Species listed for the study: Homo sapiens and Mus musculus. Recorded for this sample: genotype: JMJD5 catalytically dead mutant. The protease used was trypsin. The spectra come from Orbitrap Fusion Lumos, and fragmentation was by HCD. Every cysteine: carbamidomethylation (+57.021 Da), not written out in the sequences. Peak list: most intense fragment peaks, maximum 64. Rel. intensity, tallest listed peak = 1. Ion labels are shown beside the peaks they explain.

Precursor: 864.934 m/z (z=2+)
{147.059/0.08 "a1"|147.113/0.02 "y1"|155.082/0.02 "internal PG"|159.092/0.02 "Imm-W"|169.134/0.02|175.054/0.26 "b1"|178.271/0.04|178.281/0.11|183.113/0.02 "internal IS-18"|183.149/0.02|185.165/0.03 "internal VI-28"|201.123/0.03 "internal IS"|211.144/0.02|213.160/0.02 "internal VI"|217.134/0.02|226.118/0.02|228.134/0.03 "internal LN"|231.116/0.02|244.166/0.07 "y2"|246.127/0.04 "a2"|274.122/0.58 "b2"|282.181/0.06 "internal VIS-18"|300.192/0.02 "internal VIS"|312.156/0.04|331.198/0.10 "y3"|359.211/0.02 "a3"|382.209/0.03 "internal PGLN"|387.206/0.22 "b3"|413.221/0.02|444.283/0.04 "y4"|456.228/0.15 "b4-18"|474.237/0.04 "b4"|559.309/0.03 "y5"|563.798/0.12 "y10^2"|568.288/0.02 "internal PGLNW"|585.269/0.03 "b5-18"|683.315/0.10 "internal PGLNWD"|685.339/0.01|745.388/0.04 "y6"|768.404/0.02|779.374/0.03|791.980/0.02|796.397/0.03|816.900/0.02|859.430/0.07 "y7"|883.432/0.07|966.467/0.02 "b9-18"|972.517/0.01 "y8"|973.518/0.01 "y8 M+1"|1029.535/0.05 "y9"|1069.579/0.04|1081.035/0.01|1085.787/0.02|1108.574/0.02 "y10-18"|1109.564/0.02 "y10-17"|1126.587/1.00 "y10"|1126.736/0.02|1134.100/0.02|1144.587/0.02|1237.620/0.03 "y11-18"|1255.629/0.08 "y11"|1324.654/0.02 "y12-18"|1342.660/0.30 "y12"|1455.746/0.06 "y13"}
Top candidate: [Carbamyl]-MVISEPGLNWDISPK, probability 0.90
Modifications: carbamylation on the N-terminus; Calculated monoisotopic mass: 1727.8553 Da; Share of listed intensity explained: 86%; Protein: Little elongation complex subunit 2 (ICE2, Q659A1); Protein's organism: Homo sapiens; Neutral mass: 1727.853 Da